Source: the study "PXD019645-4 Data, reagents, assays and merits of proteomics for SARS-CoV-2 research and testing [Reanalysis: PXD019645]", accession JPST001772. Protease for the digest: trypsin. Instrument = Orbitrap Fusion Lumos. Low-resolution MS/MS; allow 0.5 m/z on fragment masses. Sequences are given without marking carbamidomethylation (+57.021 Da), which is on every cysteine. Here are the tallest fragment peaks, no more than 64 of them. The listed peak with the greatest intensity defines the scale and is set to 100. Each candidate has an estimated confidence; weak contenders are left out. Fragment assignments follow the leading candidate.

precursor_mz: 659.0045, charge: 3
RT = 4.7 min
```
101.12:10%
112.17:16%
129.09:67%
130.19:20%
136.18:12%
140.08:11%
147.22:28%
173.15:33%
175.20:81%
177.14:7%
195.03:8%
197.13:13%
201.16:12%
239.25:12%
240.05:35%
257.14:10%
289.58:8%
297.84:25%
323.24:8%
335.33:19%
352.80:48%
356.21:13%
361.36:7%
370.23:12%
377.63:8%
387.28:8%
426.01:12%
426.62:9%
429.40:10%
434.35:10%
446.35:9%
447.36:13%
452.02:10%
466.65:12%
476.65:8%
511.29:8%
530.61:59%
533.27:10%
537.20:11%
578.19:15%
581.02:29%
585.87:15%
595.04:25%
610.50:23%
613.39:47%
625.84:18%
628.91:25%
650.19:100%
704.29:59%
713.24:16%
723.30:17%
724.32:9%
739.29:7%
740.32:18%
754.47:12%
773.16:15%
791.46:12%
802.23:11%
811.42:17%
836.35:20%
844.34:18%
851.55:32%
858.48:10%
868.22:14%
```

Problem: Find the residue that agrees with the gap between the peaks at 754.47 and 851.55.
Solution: A gap of 97.08 fits proline (P), residue mass 97.05.

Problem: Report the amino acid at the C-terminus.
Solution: Arginine, R.

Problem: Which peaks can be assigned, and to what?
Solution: 173.15: a(2), 175.20: y(1), 201.16: b(2), 377.63: y(7)++, 387.28: b(4), 530.61: y(16)+++, 610.50: y(5) or y(12)++, 723.30: y(14)++ or b(16)-H2O++, 739.29: b(8)-NH3, 754.47: y(7), 844.34: b(18)++, 851.55: y(8)

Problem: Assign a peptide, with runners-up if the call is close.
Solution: SLEGSGKPPVATPSGPHSNR (high, 99%)

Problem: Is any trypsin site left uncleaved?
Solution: Zero missed sites.

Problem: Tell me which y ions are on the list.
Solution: y1, y7, y8 and y16.